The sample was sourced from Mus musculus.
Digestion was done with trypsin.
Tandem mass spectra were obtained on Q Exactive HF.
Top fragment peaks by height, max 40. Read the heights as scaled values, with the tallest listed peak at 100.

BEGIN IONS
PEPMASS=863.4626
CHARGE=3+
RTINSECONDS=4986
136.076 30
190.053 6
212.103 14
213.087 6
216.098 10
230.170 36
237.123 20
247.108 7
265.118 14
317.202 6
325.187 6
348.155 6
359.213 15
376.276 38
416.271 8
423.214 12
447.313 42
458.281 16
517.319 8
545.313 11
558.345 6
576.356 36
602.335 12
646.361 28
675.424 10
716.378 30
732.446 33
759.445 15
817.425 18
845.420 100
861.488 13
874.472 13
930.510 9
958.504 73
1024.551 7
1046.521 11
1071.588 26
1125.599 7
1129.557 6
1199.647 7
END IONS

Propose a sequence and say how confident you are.
[+229.1629]-EVSGNELIQTYTYEGVEAK[+229.1629]
Confidence: very likely, 90%

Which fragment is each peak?
136.076	imm. Y
230.170	tag ion
237.123	TY-CO internal
247.108	TY-H2O internal
265.118	TY internal
359.213	b_1
376.276	y_1
447.313	y_2
458.281	b_2
517.319	a_3
545.313	b_3
558.345	y_3-H2O
576.356	y_3
602.335	b_4
675.424	y_4
716.378	b_5
732.446	y_5
817.425	a_6
845.420	b_6
861.488	y_6
930.510	a_7
958.504	b_7
1024.551	y_7
1071.588	b_8
1125.599	y_8
1199.647	b_9

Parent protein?
Fatty acid-binding protein, intestinal (Fabp2, P55050), residues 108 to 126.

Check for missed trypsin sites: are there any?
It has none.

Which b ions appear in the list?
b1, b2, b3, b4, b5, b6, b7, b8 and b9.

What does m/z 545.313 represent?
It is b_3 at m/z 545.313: the first 3 residues (EVS), charge 1+.